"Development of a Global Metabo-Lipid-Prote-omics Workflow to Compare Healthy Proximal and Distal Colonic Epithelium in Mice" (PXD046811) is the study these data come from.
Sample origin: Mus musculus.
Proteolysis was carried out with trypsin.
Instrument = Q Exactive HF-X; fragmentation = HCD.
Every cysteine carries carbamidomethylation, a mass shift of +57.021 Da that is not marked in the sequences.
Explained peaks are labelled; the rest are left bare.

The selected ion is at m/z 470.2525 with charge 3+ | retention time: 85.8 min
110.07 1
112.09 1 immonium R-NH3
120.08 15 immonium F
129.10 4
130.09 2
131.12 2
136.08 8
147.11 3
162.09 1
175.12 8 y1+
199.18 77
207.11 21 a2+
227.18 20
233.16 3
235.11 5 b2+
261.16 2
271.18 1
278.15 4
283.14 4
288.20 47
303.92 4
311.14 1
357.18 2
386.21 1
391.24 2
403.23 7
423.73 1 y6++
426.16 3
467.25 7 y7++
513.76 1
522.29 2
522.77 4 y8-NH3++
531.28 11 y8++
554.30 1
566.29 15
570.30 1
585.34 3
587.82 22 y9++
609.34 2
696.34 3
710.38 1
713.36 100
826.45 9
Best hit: SFLQSLECLRR [99%]
Calculated mass: 1407.7293 Da | Precursor error: +4.5 ppm | Bond coverage: 5 of 10 | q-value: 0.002 | Residues whose order the peaks leave open: S1-F2, L6-R10